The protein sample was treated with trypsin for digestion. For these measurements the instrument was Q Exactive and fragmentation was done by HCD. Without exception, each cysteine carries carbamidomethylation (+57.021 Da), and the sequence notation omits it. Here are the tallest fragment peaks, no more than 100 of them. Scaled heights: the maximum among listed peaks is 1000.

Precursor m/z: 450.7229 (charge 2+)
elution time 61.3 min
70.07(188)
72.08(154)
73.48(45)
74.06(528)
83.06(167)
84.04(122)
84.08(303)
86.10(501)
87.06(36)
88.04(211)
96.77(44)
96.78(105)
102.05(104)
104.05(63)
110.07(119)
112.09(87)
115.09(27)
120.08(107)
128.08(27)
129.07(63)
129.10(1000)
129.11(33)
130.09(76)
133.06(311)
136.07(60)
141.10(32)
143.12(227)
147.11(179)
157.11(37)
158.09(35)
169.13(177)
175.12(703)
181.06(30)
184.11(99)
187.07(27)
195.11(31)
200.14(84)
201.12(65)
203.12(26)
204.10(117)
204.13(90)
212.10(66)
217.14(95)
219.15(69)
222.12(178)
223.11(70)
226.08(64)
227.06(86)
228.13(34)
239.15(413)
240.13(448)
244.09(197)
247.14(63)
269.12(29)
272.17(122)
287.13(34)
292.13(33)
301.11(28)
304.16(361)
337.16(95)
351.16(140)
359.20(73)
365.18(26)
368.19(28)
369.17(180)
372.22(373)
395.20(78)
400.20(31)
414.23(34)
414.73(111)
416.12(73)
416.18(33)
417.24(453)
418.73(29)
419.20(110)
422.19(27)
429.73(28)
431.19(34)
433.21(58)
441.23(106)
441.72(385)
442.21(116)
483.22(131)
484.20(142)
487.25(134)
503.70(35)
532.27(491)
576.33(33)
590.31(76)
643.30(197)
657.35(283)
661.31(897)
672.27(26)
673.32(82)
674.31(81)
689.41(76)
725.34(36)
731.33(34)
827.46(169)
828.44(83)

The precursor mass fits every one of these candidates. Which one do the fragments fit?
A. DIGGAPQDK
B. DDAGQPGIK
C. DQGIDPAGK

Answer: C
Looking at matched b and y ions, we get 2 for A, 1 for B and 7 for C.

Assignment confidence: high
Annotated peaks: 147.11 (y1); 204.13 (y2); 372.22 (y4); 487.25 (y5); 657.35 (y7); 244.09 (b2); 301.11 (b3); 129.10 (y1-18); 130.09 (y1-17); 226.08 (b2-18); 227.06 (b2-17); 88.04 (a1); 441.72 (p-18^2); 442.21 (p-17^2); 70.07 (P immonium); 84.04 (Q-17 immonium); 84.08 (K-17 immonium); 86.10 (L/I immonium)